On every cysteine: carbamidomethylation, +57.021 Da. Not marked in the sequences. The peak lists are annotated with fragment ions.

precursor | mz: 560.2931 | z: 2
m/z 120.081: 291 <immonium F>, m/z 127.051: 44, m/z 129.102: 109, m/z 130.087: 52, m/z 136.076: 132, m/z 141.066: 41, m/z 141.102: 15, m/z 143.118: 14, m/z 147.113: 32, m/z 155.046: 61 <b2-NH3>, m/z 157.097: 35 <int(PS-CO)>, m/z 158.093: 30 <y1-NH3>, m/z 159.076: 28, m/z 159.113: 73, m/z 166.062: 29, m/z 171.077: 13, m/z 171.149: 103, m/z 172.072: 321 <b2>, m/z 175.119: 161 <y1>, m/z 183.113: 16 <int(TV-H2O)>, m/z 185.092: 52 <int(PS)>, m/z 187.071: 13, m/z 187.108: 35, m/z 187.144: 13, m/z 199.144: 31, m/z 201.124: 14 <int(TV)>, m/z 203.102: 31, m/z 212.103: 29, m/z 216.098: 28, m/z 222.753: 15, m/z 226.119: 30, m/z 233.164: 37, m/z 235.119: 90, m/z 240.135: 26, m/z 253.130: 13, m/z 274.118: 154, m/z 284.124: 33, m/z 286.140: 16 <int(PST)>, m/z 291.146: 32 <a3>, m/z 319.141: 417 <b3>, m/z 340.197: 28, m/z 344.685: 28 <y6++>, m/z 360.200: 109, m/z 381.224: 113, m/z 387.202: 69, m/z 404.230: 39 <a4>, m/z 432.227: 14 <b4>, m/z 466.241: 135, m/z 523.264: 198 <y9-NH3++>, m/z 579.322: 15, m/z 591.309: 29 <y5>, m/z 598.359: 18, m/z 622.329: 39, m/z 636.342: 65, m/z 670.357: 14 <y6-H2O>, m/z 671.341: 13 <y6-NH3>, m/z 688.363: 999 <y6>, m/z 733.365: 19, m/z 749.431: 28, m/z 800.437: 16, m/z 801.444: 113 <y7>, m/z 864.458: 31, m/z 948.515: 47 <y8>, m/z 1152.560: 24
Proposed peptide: GNFLPSTVER (0.99)
Molecular formula: C49H78N14O16
Monoisotopic mass: 1118.5720 Da
Precursor error: -0.3 ppm
Matched intensity: 60%
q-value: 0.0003
Observed mass: 1118.572 Da

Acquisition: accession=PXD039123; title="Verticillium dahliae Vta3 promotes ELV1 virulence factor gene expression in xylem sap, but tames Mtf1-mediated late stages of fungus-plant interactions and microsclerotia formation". Material from Verticillium dahliae JR2 was analysed. Conditions of this sample: strain: JR2; material: mycelium; medium: potato dextrose medium; time: 5 days growth; extract: GFP-Trap pull-down eluate. The digestion used trypsin. Tandem mass spectra were obtained on Q Exactive HF. Multiply charged fragments may be listed at their singly charged m/z, since the data were charge-deconvoluted.